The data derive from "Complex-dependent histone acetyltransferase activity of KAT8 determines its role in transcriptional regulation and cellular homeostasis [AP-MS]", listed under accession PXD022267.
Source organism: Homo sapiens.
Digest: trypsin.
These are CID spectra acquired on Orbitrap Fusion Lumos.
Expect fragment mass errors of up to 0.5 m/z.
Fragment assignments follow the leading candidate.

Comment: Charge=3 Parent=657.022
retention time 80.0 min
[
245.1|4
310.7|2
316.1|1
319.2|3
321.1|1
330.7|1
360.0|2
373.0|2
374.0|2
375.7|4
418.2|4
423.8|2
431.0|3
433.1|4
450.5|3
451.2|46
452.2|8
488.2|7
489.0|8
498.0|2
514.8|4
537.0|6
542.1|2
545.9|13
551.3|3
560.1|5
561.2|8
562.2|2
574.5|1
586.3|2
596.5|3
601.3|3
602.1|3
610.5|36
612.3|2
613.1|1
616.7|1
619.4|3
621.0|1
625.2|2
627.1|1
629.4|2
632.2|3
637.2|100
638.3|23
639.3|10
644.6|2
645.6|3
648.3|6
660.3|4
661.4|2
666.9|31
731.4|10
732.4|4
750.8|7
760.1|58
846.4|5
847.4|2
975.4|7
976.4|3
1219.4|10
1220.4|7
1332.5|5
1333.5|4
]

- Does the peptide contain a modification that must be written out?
  Yep: a TMTpro tag on the N-terminus and a TMTpro tag on K11.

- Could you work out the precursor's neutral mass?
  1968.044 Da [(m/z − 1.00728) × 3].

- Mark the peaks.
  637.2 [y2]; 760.1 [b10²⁺]; 451.2 [y1]; 610.5 [b8²⁺]; 666.9 [b9²⁺]; 638.3 [y2 iso1]; 545.9 [b7²⁺]; 1219.4 [b8]; 731.4 [b4]; 561.2 [b2]; 452.2 [y1 iso1]; 1220.4 [b8 iso1]; 750.8 [b10-H2O²⁺]; 975.4 [b6]; 488.2 [b6²⁺]; 846.4 [b5]; 1332.5 [b9]; 375.7 [y3²⁺]; 1333.5 [b9 iso1]; 660.3 [b3]; 433.1 [b1]; 976.4 [b6 iso1]; 319.2 [y2²⁺]; 601.3 [b8-H2O²⁺]; 632.2 [a3]; 619.4 [y2-H2O]; 847.4 [b5 iso1]; 562.2 [b2 iso1]

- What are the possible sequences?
    [TMTpro]-QQVADEDEIWK[TMTpro] [99%]

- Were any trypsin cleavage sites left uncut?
  None were missed.